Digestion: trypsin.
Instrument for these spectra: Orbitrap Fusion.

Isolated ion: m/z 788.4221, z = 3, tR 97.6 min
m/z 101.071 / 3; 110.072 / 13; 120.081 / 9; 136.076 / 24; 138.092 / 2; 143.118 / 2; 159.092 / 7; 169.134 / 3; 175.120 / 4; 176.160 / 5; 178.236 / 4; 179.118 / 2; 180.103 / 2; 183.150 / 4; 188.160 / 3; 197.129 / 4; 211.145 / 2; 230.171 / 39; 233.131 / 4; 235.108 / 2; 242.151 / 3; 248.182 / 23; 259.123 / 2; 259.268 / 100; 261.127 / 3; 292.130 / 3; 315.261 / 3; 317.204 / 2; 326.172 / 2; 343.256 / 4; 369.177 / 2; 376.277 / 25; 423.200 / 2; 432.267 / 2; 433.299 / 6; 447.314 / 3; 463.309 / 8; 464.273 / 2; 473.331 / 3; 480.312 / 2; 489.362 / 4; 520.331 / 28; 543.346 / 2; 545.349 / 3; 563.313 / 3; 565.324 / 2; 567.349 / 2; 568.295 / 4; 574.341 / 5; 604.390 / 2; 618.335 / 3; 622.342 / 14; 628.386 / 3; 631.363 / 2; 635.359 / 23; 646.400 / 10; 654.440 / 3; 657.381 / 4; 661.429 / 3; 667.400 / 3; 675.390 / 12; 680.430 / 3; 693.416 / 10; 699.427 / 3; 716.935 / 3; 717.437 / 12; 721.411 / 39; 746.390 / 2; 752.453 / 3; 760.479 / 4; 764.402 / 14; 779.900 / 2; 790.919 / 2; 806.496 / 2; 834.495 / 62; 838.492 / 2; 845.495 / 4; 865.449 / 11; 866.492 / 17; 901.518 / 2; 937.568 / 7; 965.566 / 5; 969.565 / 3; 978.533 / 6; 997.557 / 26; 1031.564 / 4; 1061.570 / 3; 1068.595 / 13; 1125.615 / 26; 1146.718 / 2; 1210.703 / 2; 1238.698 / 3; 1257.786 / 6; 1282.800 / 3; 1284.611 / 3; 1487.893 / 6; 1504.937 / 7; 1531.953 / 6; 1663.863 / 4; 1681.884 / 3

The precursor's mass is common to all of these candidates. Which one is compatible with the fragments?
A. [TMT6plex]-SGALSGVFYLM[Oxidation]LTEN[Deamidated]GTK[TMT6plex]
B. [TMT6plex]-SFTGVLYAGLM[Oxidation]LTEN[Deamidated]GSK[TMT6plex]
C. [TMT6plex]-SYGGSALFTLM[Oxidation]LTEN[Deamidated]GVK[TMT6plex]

B
The counts of b and y ions that match are 2 for A, 17 for B and 3 for C.

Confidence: very high
What each peak is: 120.081 imm F | 136.076 imm Y | 230.171 cleaved tag | 233.131 internal LM[Oxidation]-CO | 235.108 internal YA | 242.151 internal AGL | 261.127 internal LM[Oxidation] | 292.130 internal YAG | 317.204 b1 | 376.277 y1 | 463.309 y2 | 464.273 b2 | 520.331 y3 | 565.324 b3 | 618.335 y4-NH3 | 622.342 b4 | 635.359 y4 | 693.416 a5 | 721.411 b5 | 746.390 y5-H2O | 764.402 y5 | 806.496 a6 | 834.495 b6 | 865.449 y6 | 969.565 a7 | 978.533 y7 | 997.557 b7 | 1061.570 y8-CH4SO | 1068.595 b8 | 1125.615 b9 | 1210.703 a10 | 1238.698 b10